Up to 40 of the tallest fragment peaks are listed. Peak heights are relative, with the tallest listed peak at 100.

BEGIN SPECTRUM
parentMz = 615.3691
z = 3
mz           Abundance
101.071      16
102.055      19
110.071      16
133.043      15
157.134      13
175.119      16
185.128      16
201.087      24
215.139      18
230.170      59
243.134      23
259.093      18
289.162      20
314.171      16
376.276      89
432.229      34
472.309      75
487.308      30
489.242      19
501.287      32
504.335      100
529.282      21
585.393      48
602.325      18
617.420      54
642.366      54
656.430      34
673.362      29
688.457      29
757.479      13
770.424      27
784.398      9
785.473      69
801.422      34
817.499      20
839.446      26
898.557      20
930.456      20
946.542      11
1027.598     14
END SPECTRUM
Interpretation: NK[TMT6plex]LAELEEALQK[TMT6plex] (confident)
PTMs: a TMT 6/10/11-plex tag on K2 and a TMT 6/10/11-plex tag on K12
Chemical formula: C76[13C]8H144N18[15N]2O25
Monoisotopic mass: 1843.0821 Da
Share of listed intensity explained: 68%
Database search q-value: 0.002
Protein's organism: Homo sapiens
Observed mass: 1843.085 Da
Order not fixed by the main ion series: N1-K2
Fragment assignments:
y1: 376.28
y2: 504.34
y3: 617.42
y4: 688.46
y5: 817.50
y6: 946.54
b2: 472.31
b3: 585.39
b4: 656.43
b5: 785.47
b6: 898.56
b7: 1027.60
y2-17: 487.31
a5: 757.48
int. LA-28: 157.13
int. LA: 185.13
int. AE: 201.09
int. EL-28: 215.14
int. EL: 243.13
int. EE: 259.09
int. LAE: 314.17
imm Q: 101.07
imm E: 102.06
whole tag: 230.17

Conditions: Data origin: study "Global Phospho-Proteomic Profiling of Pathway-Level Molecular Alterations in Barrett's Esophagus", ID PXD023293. organism=Homo sapiens. Cleaved with trypsin. Instrument: Q Exactive HF-X. Fragments with a clear isotope pattern were recalculated as singly charged ions.